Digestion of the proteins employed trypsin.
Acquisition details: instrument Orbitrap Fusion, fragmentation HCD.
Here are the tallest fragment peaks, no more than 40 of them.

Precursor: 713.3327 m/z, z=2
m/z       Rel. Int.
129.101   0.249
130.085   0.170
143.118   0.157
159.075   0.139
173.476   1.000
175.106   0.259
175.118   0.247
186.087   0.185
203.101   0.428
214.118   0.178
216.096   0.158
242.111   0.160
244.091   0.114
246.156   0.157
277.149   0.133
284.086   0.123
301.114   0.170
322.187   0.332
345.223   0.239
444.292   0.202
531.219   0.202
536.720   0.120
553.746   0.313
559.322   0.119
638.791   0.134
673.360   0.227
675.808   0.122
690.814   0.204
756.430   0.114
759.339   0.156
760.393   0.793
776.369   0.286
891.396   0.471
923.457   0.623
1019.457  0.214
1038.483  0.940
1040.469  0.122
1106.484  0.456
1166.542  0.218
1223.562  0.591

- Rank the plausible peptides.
  TTGQDYSNDVVAR (confident, 99%)

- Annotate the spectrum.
  159.075 internal TG; 175.106 a2; 175.118 y1; 186.087 internal GQ; 203.101 b2; 216.096 internal QD-CO; 242.111 b3-H2O; 244.091 internal QD; 246.156 y2; 301.114 internal GQD; 345.223 y3; 444.292 y4; 559.322 y5; 673.360 y6; 760.393 y7; 923.457 y8; 1038.483 y9; 1166.542 y10; 1223.562 y11

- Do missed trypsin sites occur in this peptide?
  Zero missed sites.

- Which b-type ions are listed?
  b2.

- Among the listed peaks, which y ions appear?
  y1, y2, y3, y4, y5, y6, y7, y8, y9, y10 and y11.

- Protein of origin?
  Lysozyme g (H4Q32_030209, A0ABQ8L8Y0), residues 156 to 168 (not unique: other genes encoding it, 3).